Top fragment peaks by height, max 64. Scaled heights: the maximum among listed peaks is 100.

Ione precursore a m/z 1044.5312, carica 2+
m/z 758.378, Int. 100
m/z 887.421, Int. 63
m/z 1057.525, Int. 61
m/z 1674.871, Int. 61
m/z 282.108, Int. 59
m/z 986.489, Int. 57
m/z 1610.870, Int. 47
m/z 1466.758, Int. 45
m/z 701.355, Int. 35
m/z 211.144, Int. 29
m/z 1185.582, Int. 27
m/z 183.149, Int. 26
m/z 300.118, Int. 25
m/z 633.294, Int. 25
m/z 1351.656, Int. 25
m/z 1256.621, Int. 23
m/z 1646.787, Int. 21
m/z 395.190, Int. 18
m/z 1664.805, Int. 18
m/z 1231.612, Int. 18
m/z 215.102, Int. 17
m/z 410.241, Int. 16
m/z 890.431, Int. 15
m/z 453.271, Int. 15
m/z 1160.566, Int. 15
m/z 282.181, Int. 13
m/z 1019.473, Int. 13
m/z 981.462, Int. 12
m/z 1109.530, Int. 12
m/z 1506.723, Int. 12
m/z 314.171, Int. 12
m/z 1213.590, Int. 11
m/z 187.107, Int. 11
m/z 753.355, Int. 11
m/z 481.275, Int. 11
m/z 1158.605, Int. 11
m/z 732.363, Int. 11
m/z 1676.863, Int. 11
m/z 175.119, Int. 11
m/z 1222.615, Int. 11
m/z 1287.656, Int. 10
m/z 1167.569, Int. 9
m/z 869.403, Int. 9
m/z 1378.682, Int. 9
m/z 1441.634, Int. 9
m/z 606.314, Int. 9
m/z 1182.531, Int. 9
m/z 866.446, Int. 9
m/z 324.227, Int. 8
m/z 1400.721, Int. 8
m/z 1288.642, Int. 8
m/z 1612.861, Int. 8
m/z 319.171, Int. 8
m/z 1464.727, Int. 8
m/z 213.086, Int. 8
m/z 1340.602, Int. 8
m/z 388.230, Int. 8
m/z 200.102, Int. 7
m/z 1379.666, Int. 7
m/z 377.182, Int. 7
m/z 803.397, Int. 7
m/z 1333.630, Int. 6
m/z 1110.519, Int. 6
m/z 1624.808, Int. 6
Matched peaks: 175.12 y1 +R; 319.17 y3 +SG; 606.31 y6 +TSV; 753.36 y7 +M[Oxidation]; 866.45 y8 +I; 981.46 y9 +D; 1109.53 y10 +Q; 1222.62 y11 +L; 1351.66 y12 +E; 1464.73 y13 +L; 1674.87 y15 +PL; 213.09 b2 +DP; 300.12 b3 +S; 1158.61 y11-64; 1287.66 y12-64; 1333.63 y12-18; 1610.87 y15-64; 282.11 b3-18; 395.19 b4-18; 324.23 int LPL; 453.27 int PLLE
Best candidate: DPSLPLLELQDIM[Oxidation]TSVSGR at M+1
Estimated probability: 90%
Could also be: -
Calculated monoisotopic mass: 2086.0616 Da; Matched intensity: 31%; Source protein: Acetyl-CoA carboxylase 1 (ACACA, Q13085); Residues: 891-909; Organism: Homo sapiens

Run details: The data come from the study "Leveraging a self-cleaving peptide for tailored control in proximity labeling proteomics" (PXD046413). Sample species: Homo sapiens. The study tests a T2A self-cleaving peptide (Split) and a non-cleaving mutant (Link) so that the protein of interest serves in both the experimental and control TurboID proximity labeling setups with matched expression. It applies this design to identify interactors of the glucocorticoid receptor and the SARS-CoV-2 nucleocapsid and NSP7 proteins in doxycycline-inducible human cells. The sample: material: cells; extract: streptavidin pull-down of biotinylated proteins. The peptides result from digestion with trypsin. Instrument: Q Exactive HF. Fragment peaks have been charge-reduced to 1+ wherever their charge could be determined.